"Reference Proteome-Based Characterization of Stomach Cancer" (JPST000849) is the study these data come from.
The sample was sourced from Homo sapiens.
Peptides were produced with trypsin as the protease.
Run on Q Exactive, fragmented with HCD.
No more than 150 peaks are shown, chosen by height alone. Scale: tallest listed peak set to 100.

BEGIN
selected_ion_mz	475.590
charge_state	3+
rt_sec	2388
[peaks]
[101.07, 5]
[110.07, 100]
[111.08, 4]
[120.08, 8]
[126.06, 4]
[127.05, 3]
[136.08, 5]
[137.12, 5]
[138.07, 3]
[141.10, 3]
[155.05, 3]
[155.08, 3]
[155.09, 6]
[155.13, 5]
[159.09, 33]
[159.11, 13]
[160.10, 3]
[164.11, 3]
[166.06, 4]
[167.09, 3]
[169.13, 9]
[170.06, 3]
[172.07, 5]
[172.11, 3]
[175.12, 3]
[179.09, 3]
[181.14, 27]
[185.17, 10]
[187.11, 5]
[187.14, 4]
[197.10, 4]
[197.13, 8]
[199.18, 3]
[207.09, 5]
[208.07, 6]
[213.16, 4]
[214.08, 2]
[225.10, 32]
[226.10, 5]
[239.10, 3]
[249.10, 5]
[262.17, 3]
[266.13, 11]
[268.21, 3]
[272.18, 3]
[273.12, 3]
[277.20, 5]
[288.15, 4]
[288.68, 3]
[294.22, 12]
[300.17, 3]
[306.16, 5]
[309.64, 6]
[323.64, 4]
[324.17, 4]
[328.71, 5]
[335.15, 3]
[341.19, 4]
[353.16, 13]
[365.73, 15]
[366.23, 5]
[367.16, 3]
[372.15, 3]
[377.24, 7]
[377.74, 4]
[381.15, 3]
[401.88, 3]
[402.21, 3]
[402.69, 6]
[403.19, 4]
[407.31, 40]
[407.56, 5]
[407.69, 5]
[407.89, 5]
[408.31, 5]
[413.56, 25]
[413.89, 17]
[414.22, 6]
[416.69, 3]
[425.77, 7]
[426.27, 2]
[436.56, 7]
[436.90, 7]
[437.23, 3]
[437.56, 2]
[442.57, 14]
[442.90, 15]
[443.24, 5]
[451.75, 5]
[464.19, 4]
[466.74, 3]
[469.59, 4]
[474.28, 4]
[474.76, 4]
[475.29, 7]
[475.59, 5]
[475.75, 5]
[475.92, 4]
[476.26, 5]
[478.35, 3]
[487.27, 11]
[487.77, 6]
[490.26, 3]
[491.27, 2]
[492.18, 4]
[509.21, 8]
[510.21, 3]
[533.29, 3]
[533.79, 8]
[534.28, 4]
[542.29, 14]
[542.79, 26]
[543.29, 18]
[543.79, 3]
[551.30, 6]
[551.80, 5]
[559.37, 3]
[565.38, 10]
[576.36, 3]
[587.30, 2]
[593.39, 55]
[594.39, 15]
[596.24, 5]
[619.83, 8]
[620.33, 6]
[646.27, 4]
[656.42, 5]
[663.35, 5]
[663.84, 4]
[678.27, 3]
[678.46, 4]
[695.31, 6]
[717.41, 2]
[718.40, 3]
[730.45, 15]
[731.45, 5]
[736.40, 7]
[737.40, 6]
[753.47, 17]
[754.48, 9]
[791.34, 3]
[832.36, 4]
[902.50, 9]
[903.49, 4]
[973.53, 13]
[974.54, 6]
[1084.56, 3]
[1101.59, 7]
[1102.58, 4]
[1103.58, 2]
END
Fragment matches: 181.14 (y1 +R(+6)) | 294.22 (y2 +I) | 407.31 (y3 +L) | 593.39 (y4 +W) | 730.45 (y5 +H) | 365.73 (y5^2) | 902.50 (y7 +GD) | 451.75 (y7^2) | 973.53 (y8 +A) | 487.27 (y8^2) | 1101.59 (y9 +Q) | 551.30 (y9^2) | 619.83 (y10^2 +H) | 413.56 (y10^3) | 663.35 (y11^2 +S) | 442.57 (y11^3) | 187.11 (b2 +VS) | 324.17 (b3 +H) | 695.31 (b7) | 416.69 (b8^2 +H) | 164.11 (y1-17) | 277.20 (y2-17) | 576.36 (y4-17) | 288.68 (y4-17^2) | 1084.56 (y9-17) | 542.29 (y9-18^2) | 542.79 (y9-17^2) | 306.16 (b3-18) | 159.11 (a2) | 469.59 (precursor-18^3) | 475.59 (precursor^3) | 197.10 (int. SH-28) | 207.09 (int. SH-18) | 225.10 (int. SH) | 266.13 (int. HQ) | 272.18 (int. WL-28) | 300.17 (int. WL) | 335.15 (int. SHQ-18) | 353.16 (int. SHQ) | 372.15 (int. QAGD) | 381.15 (int. AGDH) | 437.23 (int. HWL) | 101.07 (Imm-Q) | 110.07 (Imm-H) | 159.09 (Imm-W) | 111.08 (Imm-H 13C) | 160.10 (Imm-W 13C) | 226.10 (int. SH 13C) | 366.23 (y5^2 13C) | 413.89 (y10^3 13C) | 414.22 (y10^3 13C2) | 442.90 (y11^3 13C) | 443.24 (y11^3 13C2) | 475.92 (precursor^3 13C) | 476.26 (precursor^3 13C2) | 487.77 (y8^2 13C) | 543.29 (y9-17^2 13C) | 543.79 (y9-17^2 13C2) | 551.80 (y9^2 13C) | 594.39 (y4 13C) | 620.33 (y10^2 13C) | 731.45 (y5 13C) | 974.54 (y8 13C)
Candidate: VSHQAGDHWLIR(+6) (firm)
Molecular formula: C57[13C]6H95N21O17; Calculated monoisotopic mass: 1423.7416 Da; Bonds covered: 10 of 11; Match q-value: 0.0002; Taxon: Homo sapiens; Stretches of unproven order: G6-D7